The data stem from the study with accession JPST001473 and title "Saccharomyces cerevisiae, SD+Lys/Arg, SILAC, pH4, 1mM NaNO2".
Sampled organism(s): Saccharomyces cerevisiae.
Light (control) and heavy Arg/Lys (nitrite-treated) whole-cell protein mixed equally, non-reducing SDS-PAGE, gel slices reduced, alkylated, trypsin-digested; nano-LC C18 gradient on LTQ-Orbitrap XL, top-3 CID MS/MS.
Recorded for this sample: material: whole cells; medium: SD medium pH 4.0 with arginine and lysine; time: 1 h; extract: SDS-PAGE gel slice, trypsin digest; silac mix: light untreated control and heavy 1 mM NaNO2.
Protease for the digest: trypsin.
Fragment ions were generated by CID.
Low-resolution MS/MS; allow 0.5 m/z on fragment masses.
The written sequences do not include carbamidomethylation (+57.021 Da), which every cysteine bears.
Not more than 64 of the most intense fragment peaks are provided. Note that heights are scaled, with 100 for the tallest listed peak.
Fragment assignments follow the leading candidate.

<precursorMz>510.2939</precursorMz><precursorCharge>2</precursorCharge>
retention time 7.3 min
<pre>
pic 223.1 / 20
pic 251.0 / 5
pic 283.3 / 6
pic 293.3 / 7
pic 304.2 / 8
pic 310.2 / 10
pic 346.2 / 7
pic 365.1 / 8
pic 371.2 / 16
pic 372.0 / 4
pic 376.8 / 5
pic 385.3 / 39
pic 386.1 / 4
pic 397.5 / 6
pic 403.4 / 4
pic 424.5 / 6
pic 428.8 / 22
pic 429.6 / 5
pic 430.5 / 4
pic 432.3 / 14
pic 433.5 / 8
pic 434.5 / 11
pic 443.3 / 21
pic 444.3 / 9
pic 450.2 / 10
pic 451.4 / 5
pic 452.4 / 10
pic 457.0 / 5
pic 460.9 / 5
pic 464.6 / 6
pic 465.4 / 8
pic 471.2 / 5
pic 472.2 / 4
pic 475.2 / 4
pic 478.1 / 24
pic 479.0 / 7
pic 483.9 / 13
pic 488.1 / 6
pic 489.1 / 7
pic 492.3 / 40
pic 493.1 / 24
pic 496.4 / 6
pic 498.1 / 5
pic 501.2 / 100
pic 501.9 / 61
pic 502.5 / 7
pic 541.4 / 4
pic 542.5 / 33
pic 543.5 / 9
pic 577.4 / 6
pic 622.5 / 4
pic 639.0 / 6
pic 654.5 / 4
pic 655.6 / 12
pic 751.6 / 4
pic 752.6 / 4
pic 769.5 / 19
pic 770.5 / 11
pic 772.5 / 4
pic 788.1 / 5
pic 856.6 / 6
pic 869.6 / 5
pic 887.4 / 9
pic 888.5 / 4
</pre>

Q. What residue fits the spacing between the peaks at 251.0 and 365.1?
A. The spacing comes out at 114.1. That corresponds to asparagine (N), residue mass 114.0.

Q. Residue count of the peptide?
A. A total of 8 residues.

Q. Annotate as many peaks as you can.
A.
m/z 283.3: y2+ +K[Label:2H(4)]K[Label:2H(4)]
m/z 443.3: y3+ +C
m/z 542.5: y4+ +V
m/z 655.6: y5+ +L
m/z 769.5: y6+ +N
m/z 385.3: y6++
m/z 856.6: y7+ +S
m/z 428.8: y7++
m/z 251.0: b2+ +YS
m/z 365.1: b3+ +N
m/z 478.1: b4+ +L
m/z 577.4: b5+ +V
m/z 869.6: b7+ +CK[Label:2H(4)]
m/z 223.1: a2+
m/z 450.2: a4+
m/z 501.2: parent-H2O++
m/z 479.0: b4+ M+1
m/z 543.5: y4+ M+1
m/z 770.5: y6+ M+1

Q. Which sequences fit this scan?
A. {"YSNLVCK[Label:2H(4)]K[Label:2H(4)]": "almost certain, 99%"}

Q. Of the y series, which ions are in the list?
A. y2, y3, y4, y5, y6 and y7.

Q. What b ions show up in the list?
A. b2, b3, b4, b5 and b7.

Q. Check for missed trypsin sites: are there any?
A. The peptide contains none.